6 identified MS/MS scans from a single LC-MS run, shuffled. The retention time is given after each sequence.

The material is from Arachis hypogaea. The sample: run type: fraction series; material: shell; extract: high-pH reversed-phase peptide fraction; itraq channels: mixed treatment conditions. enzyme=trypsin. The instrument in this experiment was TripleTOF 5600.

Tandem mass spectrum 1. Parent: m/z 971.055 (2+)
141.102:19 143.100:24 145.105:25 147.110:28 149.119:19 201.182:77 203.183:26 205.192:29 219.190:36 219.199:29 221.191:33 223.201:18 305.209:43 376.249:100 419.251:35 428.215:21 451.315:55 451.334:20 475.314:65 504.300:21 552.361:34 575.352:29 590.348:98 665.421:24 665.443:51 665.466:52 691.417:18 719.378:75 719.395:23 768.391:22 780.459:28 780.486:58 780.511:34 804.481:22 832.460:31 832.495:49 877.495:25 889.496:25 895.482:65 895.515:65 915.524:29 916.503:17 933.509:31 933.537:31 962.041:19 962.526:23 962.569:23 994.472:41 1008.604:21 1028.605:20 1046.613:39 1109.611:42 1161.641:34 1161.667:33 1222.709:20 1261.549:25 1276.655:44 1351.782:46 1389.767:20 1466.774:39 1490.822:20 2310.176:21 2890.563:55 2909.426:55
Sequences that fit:
1. (+304.21)-AVDEITLN(+0.98)DITK(+304.21), probability 0.99
Marked peaks: 376.249 b1, 590.348 b3, 895.515 y5, 475.314 b2, 780.486 y4, 451.315 y1, 665.443 y3, 1351.782 y9, 1276.655 b9, 1466.774 y10, 1046.613 b7, 1161.641 b8, 552.361 y2, 832.460 b5, 933.509 b6, 915.524 b6-H2O, 877.495 y5-H2O, 719.395 b4, 962.526 parent-NH3^2, 1008.604 y6, 1222.709 y8, 1389.767 b10, 1028.605 b7-H2O, 962.041 parent-H2O^2
Retention time: 25.4 min

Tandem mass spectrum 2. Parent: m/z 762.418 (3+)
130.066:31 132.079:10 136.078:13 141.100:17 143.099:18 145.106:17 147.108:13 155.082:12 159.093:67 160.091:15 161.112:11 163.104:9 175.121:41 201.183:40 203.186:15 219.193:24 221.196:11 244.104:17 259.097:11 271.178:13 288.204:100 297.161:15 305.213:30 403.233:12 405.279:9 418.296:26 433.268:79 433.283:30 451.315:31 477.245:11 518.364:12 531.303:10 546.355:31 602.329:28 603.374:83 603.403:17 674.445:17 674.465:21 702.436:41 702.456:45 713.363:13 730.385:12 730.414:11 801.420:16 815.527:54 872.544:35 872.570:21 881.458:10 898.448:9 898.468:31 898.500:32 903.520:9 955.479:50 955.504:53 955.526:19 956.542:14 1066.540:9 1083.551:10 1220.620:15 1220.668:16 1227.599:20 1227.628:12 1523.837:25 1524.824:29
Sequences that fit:
1. (+304.21)-QIGVIGWGSQGPAQAQN(+0.98)LR, probability 0.99
Marked peaks: 288.204 y2, 603.374 b3, 433.268 b1, 159.093 Imm-W, 815.527 b5, 955.504 y9, 702.436 b4, 175.121 y1, 872.544 b6, 898.468 y8, 546.355 b2, 305.213 intact tag, 602.329 y5, 1227.599 y12, 674.445 a4, 801.420 y7, 271.178 y2-NH3, 713.363 y6-NH3, 730.385 y6, 518.364 a2, 155.082 int. GP, 403.233 y3, 1083.551 y10, 881.458 y8-NH3, 1066.540 y10-NH3, 405.279 a1
Retention time: 29.0 min

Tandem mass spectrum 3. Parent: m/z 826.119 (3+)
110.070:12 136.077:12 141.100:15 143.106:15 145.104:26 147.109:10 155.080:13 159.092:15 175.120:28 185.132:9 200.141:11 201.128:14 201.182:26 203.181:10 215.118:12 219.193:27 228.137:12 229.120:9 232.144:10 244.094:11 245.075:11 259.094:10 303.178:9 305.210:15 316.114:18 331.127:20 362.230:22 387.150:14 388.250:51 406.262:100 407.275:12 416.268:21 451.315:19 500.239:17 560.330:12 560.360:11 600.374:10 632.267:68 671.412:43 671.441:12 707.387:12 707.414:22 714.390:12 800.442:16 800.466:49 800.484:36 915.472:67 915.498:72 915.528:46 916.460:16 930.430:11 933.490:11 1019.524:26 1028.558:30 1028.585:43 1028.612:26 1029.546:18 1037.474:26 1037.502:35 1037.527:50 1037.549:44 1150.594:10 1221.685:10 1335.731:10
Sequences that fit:
1. (+304.21)-TPGFSGADLANLLN(+0.98)EAAILAGR, probability 0.99
Marked peaks: 406.262 b1, 915.498 y9, 1037.527 b8, 800.466 y8, 1028.585 y10, 671.412 y7, 175.120 y1, 1019.524 b8-H2O, 707.414 b4, 416.268 y4, 331.127 int. SGAD, 316.114 int. N(+0.98)EA, 387.150 int. N(+0.98)EAA, 215.118 y2-NH3, 560.330 b3, 244.094 int. GAD, 232.144 y2, 600.374 y6, 1150.594 b9, 303.178 y3
Retention time: 54.0 min

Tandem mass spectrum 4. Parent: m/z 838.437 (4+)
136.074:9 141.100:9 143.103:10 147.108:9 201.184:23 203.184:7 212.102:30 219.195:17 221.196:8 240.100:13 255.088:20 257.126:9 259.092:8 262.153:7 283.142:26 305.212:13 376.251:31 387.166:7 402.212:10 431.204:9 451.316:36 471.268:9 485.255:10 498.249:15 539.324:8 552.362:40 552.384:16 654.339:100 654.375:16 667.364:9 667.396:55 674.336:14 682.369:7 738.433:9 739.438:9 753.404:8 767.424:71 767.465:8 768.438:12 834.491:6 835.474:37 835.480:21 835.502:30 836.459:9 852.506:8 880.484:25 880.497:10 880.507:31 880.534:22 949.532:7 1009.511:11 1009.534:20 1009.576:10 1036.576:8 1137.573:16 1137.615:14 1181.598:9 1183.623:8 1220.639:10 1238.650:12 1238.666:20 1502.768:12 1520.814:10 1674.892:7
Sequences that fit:
1. (+304.21)-AYDLLEQTPNAFMLQQFSNPAN(+0.98)TK(+304.21), probability 0.99
Marked peaks: 654.339 b3, 767.424 b4, 667.396 y3, 552.362 y2, 451.316 y1, 880.507 b5, 376.251 b1, 212.102 int. PN, 283.142 int. PNA, 835.480 y5, 1009.534 b6, 674.336 int. PNAFML, 1137.615 b7, 305.212 intact tag, 1238.650 b8, 1502.768 b11-H2O, 1220.639 b8-H2O, 1520.814 b11, 257.126 int. QQ, 136.074 Imm-Y, 738.433 y4, 1183.623 y8, 1036.576 y7, 949.532 y6
Retention time: 53.1 min

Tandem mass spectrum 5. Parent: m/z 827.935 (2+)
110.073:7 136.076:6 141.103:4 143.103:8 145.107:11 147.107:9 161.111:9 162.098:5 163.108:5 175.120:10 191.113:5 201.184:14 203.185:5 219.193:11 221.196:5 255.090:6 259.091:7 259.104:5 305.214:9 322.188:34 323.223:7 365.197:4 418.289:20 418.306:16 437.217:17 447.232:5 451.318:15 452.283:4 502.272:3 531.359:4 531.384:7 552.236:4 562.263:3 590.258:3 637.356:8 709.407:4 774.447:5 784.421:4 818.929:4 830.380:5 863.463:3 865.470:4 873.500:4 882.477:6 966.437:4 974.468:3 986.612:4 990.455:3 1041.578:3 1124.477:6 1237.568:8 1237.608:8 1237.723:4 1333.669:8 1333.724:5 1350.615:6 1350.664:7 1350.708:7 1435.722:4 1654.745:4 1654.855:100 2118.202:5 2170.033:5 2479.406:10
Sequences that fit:
1. (+304.21)-LIENLSEN(+0.98)DFR, probability 0.98
Marked peaks: 1654.855 parent, 322.188 y2, 418.289 b1, 437.217 y3, 175.120 y1, 305.214 intact tag, 1333.669 b9, 1237.568 y10, 531.384 b2, 1124.477 y9, 818.929 parent-H2O^2, 552.236 y4
Retention time: 32.6 min

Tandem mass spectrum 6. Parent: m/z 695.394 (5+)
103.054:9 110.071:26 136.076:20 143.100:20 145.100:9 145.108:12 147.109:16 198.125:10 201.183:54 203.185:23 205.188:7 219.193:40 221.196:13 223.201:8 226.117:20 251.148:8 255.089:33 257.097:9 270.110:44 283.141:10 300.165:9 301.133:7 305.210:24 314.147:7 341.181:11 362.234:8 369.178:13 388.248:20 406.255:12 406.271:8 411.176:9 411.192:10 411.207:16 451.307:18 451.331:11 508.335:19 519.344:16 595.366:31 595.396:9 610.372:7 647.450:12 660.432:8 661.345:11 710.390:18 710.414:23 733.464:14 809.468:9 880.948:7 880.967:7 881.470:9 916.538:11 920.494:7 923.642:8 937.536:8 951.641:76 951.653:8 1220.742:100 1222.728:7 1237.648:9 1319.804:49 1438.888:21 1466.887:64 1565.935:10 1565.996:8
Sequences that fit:
1. (+304.21)-TLK(+304.21)PGDVFVFPQGQLHYQVN(+0.98)SGK(+304.21), probability 0.99
Marked peaks: 1220.742 b6, 951.641 b3, 1466.887 b8, 1319.804 b7, 270.110 int. PGD, 595.366 y3, 110.071 Imm-H, 305.210 intact tag, 1438.888 a8, 136.076 Imm-Y, 226.117 int. PQ, 508.335 y2, 710.390 y4, 519.344 b2, 369.178 int. PGDV, 406.255 b1, 1565.935 b9, 283.141 int. PQG, 809.468 y5, 881.470 y13^2 13C, 1237.648 y8, 923.642 a3, 251.148 int. LH, 937.536 y6, 920.494 y6-NH3, 880.967 y13^2, 314.147 int. QGQ
Retention time: 30.6 min